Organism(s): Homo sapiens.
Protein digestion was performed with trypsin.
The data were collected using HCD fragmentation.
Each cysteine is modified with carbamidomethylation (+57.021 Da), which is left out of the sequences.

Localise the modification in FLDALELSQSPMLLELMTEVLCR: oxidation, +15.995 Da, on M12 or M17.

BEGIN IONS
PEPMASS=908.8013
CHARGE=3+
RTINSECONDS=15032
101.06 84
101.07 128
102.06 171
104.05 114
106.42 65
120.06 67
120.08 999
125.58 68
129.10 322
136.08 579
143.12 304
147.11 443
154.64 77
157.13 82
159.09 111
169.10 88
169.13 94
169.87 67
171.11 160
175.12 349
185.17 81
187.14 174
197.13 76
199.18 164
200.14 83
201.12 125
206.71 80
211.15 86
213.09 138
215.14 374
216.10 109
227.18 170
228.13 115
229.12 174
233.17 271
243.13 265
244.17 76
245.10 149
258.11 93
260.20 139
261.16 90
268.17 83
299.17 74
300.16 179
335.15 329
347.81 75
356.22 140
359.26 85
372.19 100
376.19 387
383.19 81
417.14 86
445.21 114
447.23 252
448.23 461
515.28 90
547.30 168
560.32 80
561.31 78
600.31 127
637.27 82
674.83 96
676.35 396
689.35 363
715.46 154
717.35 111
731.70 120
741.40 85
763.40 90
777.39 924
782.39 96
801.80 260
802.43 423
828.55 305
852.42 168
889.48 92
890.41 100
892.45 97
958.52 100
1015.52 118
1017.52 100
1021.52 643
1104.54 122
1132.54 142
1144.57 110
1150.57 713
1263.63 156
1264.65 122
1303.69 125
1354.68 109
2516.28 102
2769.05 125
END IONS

The modification resides on M12; written in full, FLDALELSQSPM(+15.99)LLELMTEVLCR. There is a fit between y8 at 1021.52, y9 at 1150.57 and y10 at 1263.63 and M12, and none between y8 at 1021.52, y9 at 1150.57 and y10 at 1263.63 and M17.

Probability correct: 0.99
Marked peaks: 175.12 -> y1 | 335.15 -> y2 | 448.23 -> y3 | 547.30 -> y4 | 676.35 -> y5 | 777.39 -> y6 | 1021.52 -> y8 | 1150.57 -> y9 | 1263.63 -> y10 | 261.16 -> b2 | 376.19 -> b3 | 447.23 -> b4 | 560.32 -> b5 | 689.35 -> b6 | 802.43 -> b7 | 889.48 -> b8 | 1017.52 -> b9 | 1104.54 -> b10 | 1132.54 -> y9-H2O | 233.17 -> a2 | 199.18 -> internal LL-CO | 201.12 -> internal LS | 215.14 -> internal LE-CO | 216.10 -> internal SQ | 227.18 -> internal LL | 229.12 -> internal LD | 243.13 -> internal LE | 245.10 -> internal PM(+15.99) | 300.16 -> internal LDA | 356.22 -> internal LEL | 600.31 -> internal PM(+15.99)LLE | 101.07 -> imm. Q | 102.06 -> imm. E | 104.05 -> imm. M | 120.08 -> imm. F